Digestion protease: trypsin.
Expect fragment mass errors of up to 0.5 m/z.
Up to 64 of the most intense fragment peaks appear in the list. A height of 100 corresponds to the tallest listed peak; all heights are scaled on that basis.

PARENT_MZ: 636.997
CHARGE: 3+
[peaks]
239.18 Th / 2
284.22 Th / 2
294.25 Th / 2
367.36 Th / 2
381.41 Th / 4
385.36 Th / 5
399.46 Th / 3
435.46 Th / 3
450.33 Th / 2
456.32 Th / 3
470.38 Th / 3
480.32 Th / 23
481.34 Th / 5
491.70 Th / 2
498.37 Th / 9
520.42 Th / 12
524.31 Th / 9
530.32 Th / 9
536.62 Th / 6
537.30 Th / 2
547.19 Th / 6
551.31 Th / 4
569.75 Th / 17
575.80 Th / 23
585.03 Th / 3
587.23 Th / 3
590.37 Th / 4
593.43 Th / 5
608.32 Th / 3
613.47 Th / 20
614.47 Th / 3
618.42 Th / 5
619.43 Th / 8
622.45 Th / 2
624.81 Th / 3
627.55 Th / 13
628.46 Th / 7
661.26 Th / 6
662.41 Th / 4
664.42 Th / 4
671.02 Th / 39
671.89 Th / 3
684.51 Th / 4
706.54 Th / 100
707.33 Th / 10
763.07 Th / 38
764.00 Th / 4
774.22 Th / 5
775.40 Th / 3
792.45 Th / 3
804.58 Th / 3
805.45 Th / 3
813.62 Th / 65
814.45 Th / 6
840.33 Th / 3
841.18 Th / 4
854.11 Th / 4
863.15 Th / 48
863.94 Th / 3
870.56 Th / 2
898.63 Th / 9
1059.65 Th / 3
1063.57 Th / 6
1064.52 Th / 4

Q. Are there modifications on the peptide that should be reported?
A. No, none.

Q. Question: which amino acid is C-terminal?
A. The residue is arginine (R).

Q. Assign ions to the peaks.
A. {"284.22": "b3", "385.36": "b4", "480.32": "b5-H2O", "481.34": "b5-H2O 13C", "498.37": "b5", "520.42": "y10 2+", "551.31": "b6-H2O", "613.47": "y12 2+", "671.02": "y13 2+", "684.51": "b7", "706.54": "y14 2+", "763.07": "y15 2+", "813.62": "y16 2+", "863.15": "y17 2+", "870.56": "b9", "898.63": "y18 2+"}

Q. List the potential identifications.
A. IAVTLADGEGLQAHAESAR, very strong, 99%

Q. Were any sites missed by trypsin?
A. Missed cleavages: none.